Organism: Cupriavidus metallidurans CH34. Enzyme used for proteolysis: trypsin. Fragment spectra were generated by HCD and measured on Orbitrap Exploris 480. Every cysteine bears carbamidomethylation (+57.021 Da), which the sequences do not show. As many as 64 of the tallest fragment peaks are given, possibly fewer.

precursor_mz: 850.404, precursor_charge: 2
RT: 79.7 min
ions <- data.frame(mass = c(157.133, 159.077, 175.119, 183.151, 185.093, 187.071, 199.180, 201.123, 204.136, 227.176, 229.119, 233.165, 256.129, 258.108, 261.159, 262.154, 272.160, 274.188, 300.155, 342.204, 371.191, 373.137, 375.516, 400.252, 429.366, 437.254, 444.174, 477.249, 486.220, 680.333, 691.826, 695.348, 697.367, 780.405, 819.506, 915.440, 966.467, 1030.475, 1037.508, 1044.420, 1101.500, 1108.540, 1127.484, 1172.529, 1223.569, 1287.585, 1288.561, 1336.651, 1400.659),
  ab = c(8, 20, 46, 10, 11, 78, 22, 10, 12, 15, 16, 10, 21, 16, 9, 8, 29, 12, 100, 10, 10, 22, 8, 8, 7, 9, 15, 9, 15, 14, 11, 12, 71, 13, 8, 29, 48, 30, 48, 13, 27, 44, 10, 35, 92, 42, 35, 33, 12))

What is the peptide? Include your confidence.
  GEIIDAADAM[+15.9949]PYYVR | 0.99

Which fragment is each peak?
y1 175.119; y2 274.188; y3 437.254; y5 697.367; y7 915.440; y8 1030.475; y9 1101.500; y10 1172.529; y11 1287.585; y12 1400.659; b2 187.071; b3 300.155; y5-NH3 680.333; y6-CH4SO 780.405; y8-CH4SO 966.467; y9-CH4SO 1037.508; y10-CH4SO 1108.540; y11-CH4SO 1223.569; y12-CH4SO 1336.651; y12-H2O^2 691.826; a2 159.077; a3 272.160; internal II-CO 199.180; internal ID-CO 201.123; internal II 227.176; internal ID 229.119; internal DAA 258.108; internal IID 342.204; internal IDAA 371.191; internal DAAD 373.137

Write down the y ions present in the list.
y1, y2, y3, y5, y7, y8, y9, y10, y11 and y12.

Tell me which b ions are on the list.
b2 and b3.

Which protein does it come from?
O-Sialoglycoprotein endopeptidase (yeaZ, Q1LNJ8), residues 240 to 254.

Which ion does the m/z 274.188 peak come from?
m/z 274.188 = y2; the last 2 residues (VR), charge 1+.